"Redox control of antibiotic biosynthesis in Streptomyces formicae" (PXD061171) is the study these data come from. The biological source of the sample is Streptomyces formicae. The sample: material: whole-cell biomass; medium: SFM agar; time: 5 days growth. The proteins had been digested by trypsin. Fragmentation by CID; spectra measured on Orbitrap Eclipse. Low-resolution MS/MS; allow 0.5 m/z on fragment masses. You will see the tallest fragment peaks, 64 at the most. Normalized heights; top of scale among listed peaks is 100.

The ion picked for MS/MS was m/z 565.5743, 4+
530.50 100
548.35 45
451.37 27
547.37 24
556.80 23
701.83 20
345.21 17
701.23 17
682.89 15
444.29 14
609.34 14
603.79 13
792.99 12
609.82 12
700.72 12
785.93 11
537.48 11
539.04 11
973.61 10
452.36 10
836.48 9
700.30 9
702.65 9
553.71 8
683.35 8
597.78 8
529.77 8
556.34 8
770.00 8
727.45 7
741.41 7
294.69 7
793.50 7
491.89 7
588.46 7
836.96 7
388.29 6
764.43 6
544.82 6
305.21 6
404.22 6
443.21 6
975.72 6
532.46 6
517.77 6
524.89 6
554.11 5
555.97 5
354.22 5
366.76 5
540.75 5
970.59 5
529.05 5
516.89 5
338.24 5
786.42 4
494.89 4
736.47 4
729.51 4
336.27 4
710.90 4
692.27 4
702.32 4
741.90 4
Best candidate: [+304.2071]-RIDVSGLTAFYGSHK[+304.2071]
Estimated confidence: high, 99%
Modified residues: a TMTpro tag on the N-terminus and a TMTpro tag on K15 | Molecular formula: C90[13C]14H165N23[15N]4O28 | Calculated mass: 2258.2668 Da | Precursor error: +0.6 ppm | Matched intensity: 29% | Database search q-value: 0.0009 | Protein: Phosphate transport ATP-binding protein PstB (KY5_3812, A0A291QAK4) | Location: 4-18 | Protein's organism: Streptomyces formicae | Neutral mass: 2258.268 Da
Labelled peaks:
530.50 100 unknown
548.35 45 y(7)-H2O(2+)
451.37 27 y(1)
547.37 24 unknown
556.80 23 unknown
701.83 20 unknown
345.21 17 b(3)(2+)
701.23 17 unknown
682.89 15 b(10)(2+)
444.29 14 unknown
609.34 14 b(9)(2+)
603.79 13 b(14)(3+)
792.99 12 b(12)(2+)
609.82 12 unknown
700.72 12 unknown
785.93 11 y(12)(2+)
537.48 11 unknown
539.04 11 unknown
973.61 10 unknown
452.36 10 y(1)+i
836.48 9 b(13)(2+)
700.30 9 unknown
702.65 9 unknown
553.71 8 unknown
683.35 8 unknown
597.78 8 unknown
529.77 8 unknown
556.34 8 b(2)-H2O
770.00 8 unknown
727.45 7 unknown
741.41 7 unknown
294.69 7 unknown
793.50 7 unknown
491.89 7 unknown
588.46 7 y(2)
836.96 7 unknown
388.29 6 unknown
764.43 6 b(11)(2+)
544.82 6 unknown
305.21 6 unknown
404.22 6 unknown
443.21 6 unknown
975.72 6 unknown
532.46 6 unknown
517.77 6 unknown
524.89 6 unknown
554.11 5 unknown
555.97 5 unknown
354.22 5 unknown
366.76 5 unknown
540.75 5 unknown
970.59 5 unknown
529.05 5 unknown
516.89 5 unknown
338.24 5 unknown
786.42 4 unknown
494.89 4 unknown
736.47 4 y(11)(2+)
729.51 4 unknown
336.27 4 unknown
710.90 4 unknown
692.27 4 unknown
702.32 4 unknown
741.90 4 unknown